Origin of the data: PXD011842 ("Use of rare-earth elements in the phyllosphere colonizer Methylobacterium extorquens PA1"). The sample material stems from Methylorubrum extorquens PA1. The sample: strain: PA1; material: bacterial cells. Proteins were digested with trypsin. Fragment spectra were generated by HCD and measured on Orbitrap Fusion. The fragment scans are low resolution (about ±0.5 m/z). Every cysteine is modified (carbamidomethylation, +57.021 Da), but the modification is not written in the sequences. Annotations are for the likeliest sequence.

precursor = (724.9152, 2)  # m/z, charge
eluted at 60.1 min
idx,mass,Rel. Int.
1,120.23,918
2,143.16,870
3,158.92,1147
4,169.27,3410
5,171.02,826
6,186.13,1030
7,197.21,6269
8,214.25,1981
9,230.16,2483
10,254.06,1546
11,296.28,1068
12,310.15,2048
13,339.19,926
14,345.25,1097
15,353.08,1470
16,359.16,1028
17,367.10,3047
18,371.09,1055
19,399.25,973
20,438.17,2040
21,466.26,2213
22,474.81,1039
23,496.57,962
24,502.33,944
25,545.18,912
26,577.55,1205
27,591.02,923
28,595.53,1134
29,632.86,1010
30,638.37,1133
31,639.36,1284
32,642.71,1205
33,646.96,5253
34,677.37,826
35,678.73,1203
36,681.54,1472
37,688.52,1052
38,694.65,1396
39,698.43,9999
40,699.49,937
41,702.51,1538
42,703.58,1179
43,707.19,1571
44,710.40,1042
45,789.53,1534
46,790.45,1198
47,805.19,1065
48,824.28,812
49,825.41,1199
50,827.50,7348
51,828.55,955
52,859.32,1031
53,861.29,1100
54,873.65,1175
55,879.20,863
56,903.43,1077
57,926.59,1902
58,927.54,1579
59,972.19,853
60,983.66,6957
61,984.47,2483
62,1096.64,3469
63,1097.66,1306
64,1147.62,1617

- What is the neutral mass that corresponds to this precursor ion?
  1447.816 Da, where the mass equals 2 times (m/z − 1.00728).

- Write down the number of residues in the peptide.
  15 amino acid residues.

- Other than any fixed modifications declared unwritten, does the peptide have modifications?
  Negative.

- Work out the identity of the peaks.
  m/z 345.25: y(3) +VAR
m/z 698.43: y(7)
m/z 827.50: y(8) +E
m/z 926.59: y(9) +V
m/z 983.66: y(10) +G
m/z 1096.64: y(11) +L
m/z 646.96: y(13)++ +PV
m/z 254.06: b(3) +GVP
m/z 353.08: b(4) +V
m/z 466.26: b(5) +L
m/z 699.49: y(7) isotope
m/z 828.55: y(8) isotope
m/z 984.47: y(10) isotope
m/z 1097.66: y(11) isotope

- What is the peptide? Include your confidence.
  1) GVPVLGVEPAANVAR, almost certain, 99%

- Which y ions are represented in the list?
  y3, y7, y8, y9, y10, y11 and y13.

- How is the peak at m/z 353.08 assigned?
  The ion at m/z 353.08 is b(4), corresponding to the first 4 residues (GVPV), charge 1+.